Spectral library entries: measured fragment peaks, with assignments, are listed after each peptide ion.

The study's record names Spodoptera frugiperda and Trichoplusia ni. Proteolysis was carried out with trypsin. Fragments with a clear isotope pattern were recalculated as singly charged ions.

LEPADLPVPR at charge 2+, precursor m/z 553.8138
'864.494' '100' y(8)
'468.293' '40' y(4)
'696.404' '27' y(6)
'581.381' '21' y(5)
'284.124' '20' int. PAD
'215.139' '17' a(2)
'767.440' '16' y(7)
'397.210' '9' int. PADL
'169.097' '8' int. PA
'369.213' '8'
'136.076' '7'
'147.397' '4'
'141.102' '4' int. PA-CO
'243.134' '3' b(2)
'175.120' '3' y(1)
'482.309' '3'
'560.305' '2'
'147.389' '2'
'272.173' '2' y(2)
'827.390' '2'
'255.146' '2' y(2)-NH3
'1029.678' '2'
'395.157' '2'
'316.907' '2'
'351.162' '2'
'183.115' '2'
'300.014' '2'
'440.922' '2'
'129.101' '2'
'130.065' '2'
'120.081' '2'
Confidence: 99%

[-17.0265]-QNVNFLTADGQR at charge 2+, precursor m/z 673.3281
'647.312' '100' y(6)
'760.396' '84' y(7)
'586.263' '56' b(5)
'360.199' '46' y(3)
'439.194' '36' b(4)
'907.465' '34' y(8)
'546.264' '32' y(5)
'325.151' '28' b(3)
'297.156' '22' a(3)
'1021.508' '21' y(9)
'475.227' '17' y(4)
'214.119' '14' int. NV
'394.172' '12'
'280.130' '10'
'541.241' '8'
'234.124' '8' int. NF-CO
'175.119' '7' y(1)
'1004.482' '6' y(9)-NH3
'1032.474' '6'
'422.168' '6' b(4)-NH3
'654.325' '6'
'558.268' '6' a(5)
'411.199' '6' a(4)
'742.388' '5' y(7)-H2O
'262.119' '5' int. NF
'226.083' '4' b(2)
'316.166' '4'
'629.302' '4' y(6)-H2O
'889.451' '4' y(8)-H2O
'377.145' '3'
'569.242' '3' b(5)-NH3
'630.288' '3' y(6)-NH3
'603.284' '3'
'917.455' '3'
'743.376' '3' y(7)-NH3
'524.212' '2'
'458.193' '2'
'120.081' '2' imm F
'682.326' '2' b(6)-NH3
'343.172' '2' y(3)-NH3
'375.202' '2' int. NFL
'765.357' '2'
'783.374' '2' b(7)-NH3
'770.379' '2'
'637.296' '2'
'330.181' '1'
'303.178' '1' y(2)
'459.225' '1'
'412.191' '1'
'529.240' '1' y(5)-NH3
'1003.499' '1' y(9)-H2O
'429.251' '1'
'445.229' '1' y(8)-H2O++
'568.255' '1' b(5)-H2O
'987.475' '1' b(9) isotope
'186.088' '1' int. GQ
'233.165' '1'
'421.183' '1' b(4)-H2O
'217.097' '1'
'986.466' '1' b(9)
'540.260' '1'
Confidence: 99%

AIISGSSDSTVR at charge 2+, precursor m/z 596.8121
'895.412' '100' y(9)
'1008.495' '45' y(10)
'808.377' '34' y(8)
'157.133' '28' a(2)
'185.129' '25' b(2)
'357.068' '25'
'189.088' '17' int. ST
'787.348' '13'
'217.082' '11'
'338.136' '10'
'751.357' '9' y(7)
'462.267' '9' y(4)
'356.069' '9'
'144.066' '8'
'656.305' '8'
'320.125' '5'
'147.113' '5'
'723.354' '5'
'889.400' '4'
'199.072' '4'
'664.328' '4' y(6)
'640.322' '4'
'385.172' '4'
'171.076' '4' int. ST-H2O
'136.076' '4'
'387.149' '4'
'298.212' '3' b(3)
'355.067' '3'
'877.414' '3'
'449.666' '3'
'403.420' '3'
'201.124' '3' int. IS
'579.276' '3'
'470.210' '3'
'129.103' '3'
'260.197' '3'
'515.314' '2'
'173.128' '2' int. IS-CO
Confidence: 99%

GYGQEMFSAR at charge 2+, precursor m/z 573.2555
'1144.616' '100'
'822.443' '58'
'136.076' '53' imm Y
'925.420' '46' y(8)
'707.420' '38'
'443.281' '34'
'193.097' '33' a(2)
'740.339' '31' y(6)
'543.351' '30'
'344.212' '26'
'986.510' '23'
'1046.541' '22'
'575.278' '21'
'611.299' '21' y(5)
'706.416' '19'
'821.444' '19'
'279.098' '18'
'745.376' '17'
'131.082' '14'
'343.210' '14'
'542.352' '13'
'159.077' '13'
'175.121' '12' y(1)
'932.432' '12'
'985.497' '12'
'480.257' '11' y(4)
'221.092' '10' b(2)
'844.453' '10'
'203.103' '9'
'705.416' '9'
'942.520' '9'
'598.307' '9'
'442.278' '9'
'843.452' '9'
'251.103' '9'
'284.161' '8'
'715.418' '8'
'541.347' '8'
'223.108' '8'
'185.165' '8'
'333.189' '7' y(3)
'896.369' '7'
'213.160' '7'
'555.741' '6'
'908.403' '6' y(8)-NH3
'845.444' '6'
'278.120' '6'
'178.233' '6'
'868.392' '6' y(7)
'327.185' '5'
'276.166' '5'
'820.454' '4'
'185.092' '4'
'439.172' '3'
'186.087' '3'
'690.307' '3'
'522.287' '3'
'373.193' '3'
'422.727' '3'
'511.273' '3'
'471.763' '3'
'803.390' '3'
'374.218' '3'
'438.172' '3'
Confidence: 99%

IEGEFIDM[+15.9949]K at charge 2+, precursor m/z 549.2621
'110.071' '100'
'175.119' '78'
'129.102' '72' y(1)-H2O
'215.139' '71' a(2)
'120.081' '62' imm F
'338.182' '60'
'358.208' '60'
'243.133' '59' b(2)
'136.076' '44'
'147.113' '41' y(1)
'116.071' '36'
'501.201' '34'
'130.086' '31' y(1)-NH3
'199.180' '28'
'197.128' '27'
'212.103' '26'
'294.147' '21' y(2)
'261.156' '20'
'258.144' '18'
'143.081' '17'
'272.134' '17'
'1098.579' '16'
'158.092' '16'
'791.393' '16' y(7)-CH4SO
'233.165' '15'
'161.092' '15'
'157.133' '15'
'345.177' '15' y(3)-CH4SO
'600.266' '14'
'169.133' '14'
'201.123' '14'
'827.369' '13'
'798.366' '12' y(6)
'802.404' '12'
'189.087' '11'
'360.174' '11'
'229.116' '10'
'230.150' '10' y(2)-CH4SO
'185.128' '10'
'300.157' '10' b(3)
'185.165' '9'
'115.087' '9'
'501.265' '9'
'409.174' '9' y(3)
'244.133' '9'
'399.222' '9'
'334.137' '9' int. GEF
'533.303' '9'
'197.103' '8'
'112.087' '8'
'187.071' '8'
'227.175' '8'
'855.363' '8'
'240.134' '8'
'874.379' '8'
'171.149' '8'
'826.364' '8'
'342.202' '8'
'226.119' '7'
'133.043' '7'
'244.093' '7'
'216.098' '7'
'200.139' '7'
'174.055' '7'
Confidence: 99%